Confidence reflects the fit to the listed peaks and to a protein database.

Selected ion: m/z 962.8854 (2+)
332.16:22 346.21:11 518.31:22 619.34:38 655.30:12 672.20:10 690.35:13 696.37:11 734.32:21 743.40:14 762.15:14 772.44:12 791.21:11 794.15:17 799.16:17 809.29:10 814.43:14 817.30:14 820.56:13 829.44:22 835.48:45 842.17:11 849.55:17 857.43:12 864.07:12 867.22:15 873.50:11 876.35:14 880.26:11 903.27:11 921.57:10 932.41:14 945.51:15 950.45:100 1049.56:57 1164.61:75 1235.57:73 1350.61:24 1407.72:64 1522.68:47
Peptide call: SEDADGDADVDTDTTAGNR [99%]
Mods: none
Calculated mass: 1923.7566 Da
Bonds covered: 12 of 18
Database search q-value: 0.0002
Assigned peaks: 950.45 is y9, 1164.61 is y11, 1235.57 is y12, 1407.72 is y14, 1049.56 is y10, 1522.68 is y15, 835.48 is y8, 619.34 is y6, 1350.61 is y13, 332.16 is b3, 518.31 is y5 or b5, 734.32 is y7, 876.35 is b9, 743.40 is b8-H2O, 932.41 is y9-H2O, 762.15 is y15 2+, 690.35 is b7, 346.21 is y3, 672.20 is b7-H2O

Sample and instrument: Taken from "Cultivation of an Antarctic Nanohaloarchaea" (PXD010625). Sample conditions: run type: fraction series; organism: Candidatus Nanohaloarchaeum antarcticus with Halorubrum lacusprofundi (enrichment co-culture); material: cells (whole cell protein extract); extract: SDS-PAGE gel slice, in-gel trypsin digest; fraction: gel slice 95-175 kDa. Protease: trypsin. The instrument used was Orbitrap Fusion Lumos. Low-resolution MS/MS; allow 0.5 m/z on fragment masses.